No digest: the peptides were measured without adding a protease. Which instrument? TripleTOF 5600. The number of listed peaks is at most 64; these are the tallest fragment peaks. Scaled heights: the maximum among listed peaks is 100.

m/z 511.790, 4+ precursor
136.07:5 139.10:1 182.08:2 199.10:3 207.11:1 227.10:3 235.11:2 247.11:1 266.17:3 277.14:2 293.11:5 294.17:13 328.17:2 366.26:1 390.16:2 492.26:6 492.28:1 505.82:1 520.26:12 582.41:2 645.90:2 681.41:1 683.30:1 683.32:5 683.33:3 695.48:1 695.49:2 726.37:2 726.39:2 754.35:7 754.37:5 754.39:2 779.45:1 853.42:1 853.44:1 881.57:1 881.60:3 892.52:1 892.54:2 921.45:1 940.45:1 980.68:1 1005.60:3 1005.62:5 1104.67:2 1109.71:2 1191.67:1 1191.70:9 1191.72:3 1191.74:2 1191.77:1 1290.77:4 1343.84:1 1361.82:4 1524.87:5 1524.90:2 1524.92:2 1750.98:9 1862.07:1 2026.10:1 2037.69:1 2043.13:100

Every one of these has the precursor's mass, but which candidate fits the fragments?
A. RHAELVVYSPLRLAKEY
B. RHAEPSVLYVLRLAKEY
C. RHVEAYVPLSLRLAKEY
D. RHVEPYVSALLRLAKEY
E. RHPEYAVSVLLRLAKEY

RHPEYAVSVLLRLAKEY, option E. In terms of matched b and y ions, the counts are 5 for A, 5 for B, 5 for C, 8 for D and 18 for E.

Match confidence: 0.99
Marked peaks: 294.17 b_2, 520.26 b_4, 1750.98 y_15, 1191.70 y_10, 492.26 y_4-H2O, 1005.62 y_8, 754.37 b_6, 136.07 imm(Y), 1524.87 y_13, 293.11 y_2-H2O, 1290.77 y_11, 1361.82 y_12, 683.33 b_5, 266.17 a_2, 277.14 b_2-NH3, 1104.67 y_9, 726.37 a_6, 645.90 y_11 2+, 182.08 y_1, 390.16 internal PEY, 681.41 y_12 2+, 1343.84 y_12-H2O, 779.45 y_6, 892.52 y_7, 940.45 b_8, 853.44 b_7